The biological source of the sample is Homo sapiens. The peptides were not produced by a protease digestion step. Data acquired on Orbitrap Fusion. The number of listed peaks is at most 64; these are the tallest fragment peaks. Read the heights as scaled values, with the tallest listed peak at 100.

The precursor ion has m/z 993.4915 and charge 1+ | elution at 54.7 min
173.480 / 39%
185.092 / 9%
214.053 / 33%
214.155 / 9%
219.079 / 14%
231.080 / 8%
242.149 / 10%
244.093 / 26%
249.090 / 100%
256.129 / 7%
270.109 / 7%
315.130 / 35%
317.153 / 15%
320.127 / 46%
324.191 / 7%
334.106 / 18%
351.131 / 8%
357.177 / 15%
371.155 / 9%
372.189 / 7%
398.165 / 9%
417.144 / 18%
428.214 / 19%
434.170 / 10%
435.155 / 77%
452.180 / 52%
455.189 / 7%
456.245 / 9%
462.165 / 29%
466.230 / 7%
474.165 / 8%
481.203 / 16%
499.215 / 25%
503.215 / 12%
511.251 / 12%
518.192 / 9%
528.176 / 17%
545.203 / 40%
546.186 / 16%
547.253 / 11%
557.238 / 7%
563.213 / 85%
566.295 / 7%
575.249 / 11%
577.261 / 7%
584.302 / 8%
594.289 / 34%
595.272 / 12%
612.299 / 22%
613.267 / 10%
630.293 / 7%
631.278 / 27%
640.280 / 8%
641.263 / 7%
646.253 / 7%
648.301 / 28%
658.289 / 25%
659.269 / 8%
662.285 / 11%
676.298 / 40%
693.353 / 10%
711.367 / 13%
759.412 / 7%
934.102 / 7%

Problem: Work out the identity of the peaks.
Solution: b2-CH4SO 185.092, b2 249.090, b3-CH4SO 256.129, int(ADQ) 315.130, b3 320.127, int(M[Oxidation]AD) 334.106, int(DQI) 357.177, b4-CH4SO 371.155, b4-H2O 417.144, int(ADQI) 428.214, b4 435.155, int(DQIV) 456.245, int(M[Oxidation]ADQ) 462.165, b5-CH4SO 499.215, b5-H2O 545.203, b5-NH3 546.186, b5 563.213, b6-CH4SO 612.299, a6 648.301, b6-H2O 658.289, b6-NH3 659.269, b6 676.298, b7-CH4SO 711.367

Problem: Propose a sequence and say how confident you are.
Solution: TM[Oxidation]ADQIVTV
Posterior probability: 99%
Other possibilities: -

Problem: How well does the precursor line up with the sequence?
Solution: We calculate m/z 993.4921, so the error is -0.6 ppm.